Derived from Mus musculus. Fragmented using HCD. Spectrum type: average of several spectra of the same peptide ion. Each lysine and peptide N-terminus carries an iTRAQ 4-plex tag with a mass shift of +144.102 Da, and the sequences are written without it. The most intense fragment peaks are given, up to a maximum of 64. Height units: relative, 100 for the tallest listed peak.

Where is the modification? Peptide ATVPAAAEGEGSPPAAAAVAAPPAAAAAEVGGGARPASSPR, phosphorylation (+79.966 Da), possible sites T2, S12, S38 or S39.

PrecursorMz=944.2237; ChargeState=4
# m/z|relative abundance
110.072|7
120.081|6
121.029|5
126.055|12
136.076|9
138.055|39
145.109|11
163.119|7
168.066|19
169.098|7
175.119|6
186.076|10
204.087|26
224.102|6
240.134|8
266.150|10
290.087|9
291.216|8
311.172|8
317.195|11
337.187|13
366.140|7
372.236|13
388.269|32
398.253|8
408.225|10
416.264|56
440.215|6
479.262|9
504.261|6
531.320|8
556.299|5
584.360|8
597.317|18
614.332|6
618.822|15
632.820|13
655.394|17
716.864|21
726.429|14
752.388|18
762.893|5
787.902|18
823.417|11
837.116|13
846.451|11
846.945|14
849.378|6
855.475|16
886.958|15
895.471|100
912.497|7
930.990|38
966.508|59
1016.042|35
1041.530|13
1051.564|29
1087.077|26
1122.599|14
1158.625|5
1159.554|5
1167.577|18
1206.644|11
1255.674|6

S12 accounts for b(3)+ at 416.264, b(6)+ at 655.394 and b(8)+ at 855.475, which T2 cannot do. Putting the modification on S12 matches y(20)++ at 895.471, y(21)++ at 930.990 and y(22)++ at 966.508; putting it on S38 does not. Compatible with y(20)++ at 895.471, y(21)++ at 930.990 and y(22)++ at 966.508: S12. Not compatible: S39. Localized to S12: ATVPAAAEGEGS(ph)PPAAAAVAAPPAAAAAEVGGGARPASSPR.

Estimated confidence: high, 99%
What each peak is:
895.471 y(20)++
966.508 y(22)++
416.264 b(3)+
930.990 y(21)++
1016.042 y(23)++
388.269 a(3)+
1051.564 y(24)++
1087.077 y(25)++
597.317 y(20)+++
1167.577 b(12)-H3PO4+
655.394 b(6)+
855.475 b(8)+
886.958 y(20)-NH3++
726.429 b(7)+
1122.599 y(26)++
846.945 y(19)++
837.116 y(29)+++
1041.530 b(10)+
337.187 internal PPAA
145.109 cleaved tag
1206.644 y(28)++
317.195 b(2)+
266.150 internal PPA
408.225 internal PPAAA
479.262 internal PPAAAA
398.253 b(3)-H2O+
311.172 internal PAAA
240.134 internal PAA
169.098 internal PA
912.497 b(9)+
175.119 y(1)+
440.215 internal PAAAE
614.332 y(6)+
556.299 y(12)++
762.893 y(17)++